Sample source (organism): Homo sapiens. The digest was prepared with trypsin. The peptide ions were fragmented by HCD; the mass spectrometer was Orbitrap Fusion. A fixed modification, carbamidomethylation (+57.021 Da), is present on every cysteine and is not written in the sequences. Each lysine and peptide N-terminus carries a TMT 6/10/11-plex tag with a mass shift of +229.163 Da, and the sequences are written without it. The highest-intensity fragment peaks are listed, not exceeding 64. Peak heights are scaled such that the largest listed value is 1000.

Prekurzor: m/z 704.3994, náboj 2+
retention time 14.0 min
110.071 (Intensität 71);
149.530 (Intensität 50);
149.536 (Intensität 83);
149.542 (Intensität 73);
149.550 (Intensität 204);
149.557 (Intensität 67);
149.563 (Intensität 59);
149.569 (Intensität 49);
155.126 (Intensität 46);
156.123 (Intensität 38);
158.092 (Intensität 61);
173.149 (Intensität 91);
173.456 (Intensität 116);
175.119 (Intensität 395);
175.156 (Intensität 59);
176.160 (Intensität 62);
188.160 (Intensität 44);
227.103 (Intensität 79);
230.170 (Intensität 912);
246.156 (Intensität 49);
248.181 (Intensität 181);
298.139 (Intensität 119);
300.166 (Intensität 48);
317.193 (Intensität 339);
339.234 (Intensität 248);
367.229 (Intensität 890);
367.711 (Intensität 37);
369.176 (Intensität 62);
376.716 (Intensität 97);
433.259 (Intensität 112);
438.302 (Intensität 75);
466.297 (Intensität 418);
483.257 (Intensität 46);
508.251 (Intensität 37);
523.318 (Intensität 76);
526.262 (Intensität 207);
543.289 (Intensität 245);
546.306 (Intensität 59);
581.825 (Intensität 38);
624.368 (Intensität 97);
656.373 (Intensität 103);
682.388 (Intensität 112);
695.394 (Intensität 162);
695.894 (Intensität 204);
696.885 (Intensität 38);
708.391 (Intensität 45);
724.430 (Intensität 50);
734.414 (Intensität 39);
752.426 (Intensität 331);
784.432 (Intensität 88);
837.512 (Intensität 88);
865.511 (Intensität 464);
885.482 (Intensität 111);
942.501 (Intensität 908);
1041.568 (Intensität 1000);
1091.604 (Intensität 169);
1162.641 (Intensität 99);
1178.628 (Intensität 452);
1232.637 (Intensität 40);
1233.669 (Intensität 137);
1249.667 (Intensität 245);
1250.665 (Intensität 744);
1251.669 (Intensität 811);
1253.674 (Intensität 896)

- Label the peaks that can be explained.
  175.119 = y1, 246.156 = y2, 317.193 = y3, 543.289 = y5, 656.373 = y6, 784.432 = y7, 885.482 = y8, 942.501 = y9, 1041.568 = y10, 367.229 = b1, 466.297 = b2, 523.318 = b3, 624.368 = b4, 752.426 = b5, 376.716 = b5++, 865.511 = b6, 433.259 = b6++, 1091.604 = b8, 546.306 = b8++, 1162.641 = b9, 581.825 = b9++, 1233.669 = b10, 158.092 = y1-NH3, 300.166 = y3-NH3, 526.262 = y5-NH3, 734.414 = b5-H2O, 367.711 = b5-H2O++, 339.234 = a1, 438.302 = a2, 724.430 = a5, 837.512 = a6, 695.394 = prec-H2O++, 227.103 = int. PE, 298.139 = int. PEA, 369.176 = int. PEAA, 110.071 = immonium H, 230.170 = intact tag, 695.894 = prec-H2O++ isotope

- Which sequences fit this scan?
  HVGTQLPEAAR, 99%